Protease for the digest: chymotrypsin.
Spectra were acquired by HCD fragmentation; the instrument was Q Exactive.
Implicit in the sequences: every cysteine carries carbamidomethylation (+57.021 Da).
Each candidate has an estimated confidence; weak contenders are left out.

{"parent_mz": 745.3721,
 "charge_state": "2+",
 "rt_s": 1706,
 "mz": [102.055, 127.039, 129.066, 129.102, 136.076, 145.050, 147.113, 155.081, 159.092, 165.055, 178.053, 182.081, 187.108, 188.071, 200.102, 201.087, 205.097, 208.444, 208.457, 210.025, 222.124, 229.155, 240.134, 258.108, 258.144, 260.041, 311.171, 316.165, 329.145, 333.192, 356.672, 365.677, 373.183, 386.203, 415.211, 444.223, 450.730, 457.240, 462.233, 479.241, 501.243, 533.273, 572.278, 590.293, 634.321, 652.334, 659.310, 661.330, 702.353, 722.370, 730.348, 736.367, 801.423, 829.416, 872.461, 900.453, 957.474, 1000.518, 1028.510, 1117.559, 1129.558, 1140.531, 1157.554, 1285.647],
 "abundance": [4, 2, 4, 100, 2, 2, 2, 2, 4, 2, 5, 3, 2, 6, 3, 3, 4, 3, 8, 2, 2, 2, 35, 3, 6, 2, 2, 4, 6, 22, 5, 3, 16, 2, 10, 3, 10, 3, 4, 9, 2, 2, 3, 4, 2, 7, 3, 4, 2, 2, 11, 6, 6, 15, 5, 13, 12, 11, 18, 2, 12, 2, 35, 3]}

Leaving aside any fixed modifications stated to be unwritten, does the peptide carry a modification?
Modifications to report: none.

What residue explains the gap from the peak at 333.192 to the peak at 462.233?
The observed gap, 129.041, agrees with the residue mass of glutamate (E), 129.043.

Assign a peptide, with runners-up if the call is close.
RTDGAASAVAGAEKW (prob. 99%)

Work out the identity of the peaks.
205.097 y1 +W, 333.192 y2 +K, 462.233 y3 +E, 533.273 y4 +A, 590.293 y5 +G, 661.330 y6 +A, 1117.559 y12, 373.183 b3 +RTD, 501.243 b5 +GA, 572.278 b6 +A, 659.310 b7 +S, 730.348 b8 +A, 365.677 b8²⁺, 829.416 b9 +V, 415.211 b9²⁺, 900.453 b10 +A, 450.730 b10²⁺, 957.474 b11 +G, 479.241 b11²⁺, 1028.510 b12 +A, 1157.554 b13 +E, 1285.647 b14 +K, 316.165 y2-NH3, 444.223 y3-H2O, 356.672 b8-H2O²⁺, 1140.531 b13-NH3, 634.321 b14-H2O²⁺, 702.353 a8, 801.423 a9, 872.461 a10, 1000.518 a12, 1129.558 a13, 736.367 parent-H2O²⁺, 129.066 int(GA), 200.102 int(GAA), 201.087 int(AE), 240.134 int(EK-H2O), 258.108 int(GAE), 258.144 int(EK), 329.145 int(AGAE), 386.203 int(GAEK), 102.055 imm. E, 159.092 imm. W

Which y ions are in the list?
y1, y2, y3, y4, y5, y6 and y12.

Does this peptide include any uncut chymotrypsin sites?
Zero.

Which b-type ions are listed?
b3, b5, b6, b7, b8, b9, b10, b11, b12, b13 and b14.